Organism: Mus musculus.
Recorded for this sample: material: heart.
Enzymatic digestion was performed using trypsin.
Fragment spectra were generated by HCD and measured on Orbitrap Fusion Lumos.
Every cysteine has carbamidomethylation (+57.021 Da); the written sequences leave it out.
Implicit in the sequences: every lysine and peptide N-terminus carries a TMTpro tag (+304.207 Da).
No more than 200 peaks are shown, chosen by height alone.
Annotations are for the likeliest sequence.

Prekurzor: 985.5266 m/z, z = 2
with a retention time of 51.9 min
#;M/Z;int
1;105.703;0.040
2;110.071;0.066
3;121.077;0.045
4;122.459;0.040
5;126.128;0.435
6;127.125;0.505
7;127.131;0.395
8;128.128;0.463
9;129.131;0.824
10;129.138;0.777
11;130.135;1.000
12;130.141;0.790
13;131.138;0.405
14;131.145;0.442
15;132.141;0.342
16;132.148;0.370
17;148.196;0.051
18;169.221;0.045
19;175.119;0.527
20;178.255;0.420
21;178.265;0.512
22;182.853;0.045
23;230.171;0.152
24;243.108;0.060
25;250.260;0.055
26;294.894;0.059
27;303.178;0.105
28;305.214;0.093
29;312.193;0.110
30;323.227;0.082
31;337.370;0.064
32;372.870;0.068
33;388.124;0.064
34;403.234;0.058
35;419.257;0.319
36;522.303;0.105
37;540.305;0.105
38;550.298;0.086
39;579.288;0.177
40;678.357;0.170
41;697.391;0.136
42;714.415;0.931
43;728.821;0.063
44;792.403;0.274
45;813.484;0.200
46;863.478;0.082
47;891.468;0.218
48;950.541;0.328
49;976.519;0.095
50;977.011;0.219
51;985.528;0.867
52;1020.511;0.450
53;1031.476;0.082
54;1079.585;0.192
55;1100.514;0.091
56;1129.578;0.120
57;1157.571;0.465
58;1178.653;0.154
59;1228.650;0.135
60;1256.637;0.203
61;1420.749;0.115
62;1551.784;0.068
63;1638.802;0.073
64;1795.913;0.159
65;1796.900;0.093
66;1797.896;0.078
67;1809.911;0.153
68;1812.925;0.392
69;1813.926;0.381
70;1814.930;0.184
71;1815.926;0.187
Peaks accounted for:
175.119 → y1
403.234 → y3
714.415 → y6
813.484 → y7
950.541 → y8
1079.585 → y9
1178.653 → y10
1420.749 → y12
1551.784 → y13
419.257 → b1
550.298 → b2
678.357 → b3
792.403 → b4
891.468 → b5
1020.511 → b6
1157.571 → b7
579.288 → b7 2+
1256.637 → b8
697.391 → y6-NH3
522.303 → a2
863.478 → a5
1129.578 → a7
1228.650 → a8
976.519 → prec-H2O 2+
977.011 → prec-NH3 2+
985.528 → prec 2+
243.108 → int QN
312.193 → int PLT
540.305 → int PLTLD
110.071 → Imm-H
305.214 → tag ion
126.128 → reporter
127.125 → reporter
127.131 → reporter
128.128 → reporter
129.131 → reporter
129.138 → reporter
130.135 → reporter
130.141 → reporter
131.138 → reporter
131.145 → reporter
132.141 → reporter
132.148 → reporter
Proposed sequence: NMQNVEHVPLTLDR (99%)
Chemical formula: C78[13C]7H141N23[15N]2O26S
Calculated monoisotopic mass: 1969.0376 Da
Error: +0.5 ppm
Intensity explained: 79%
Backbone bonds with an ion: 10 of 13
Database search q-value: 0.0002
Protein: Proteasome subunit beta type-1 (Psmb1, O09061)
Location: 184-197
Species: Mus musculus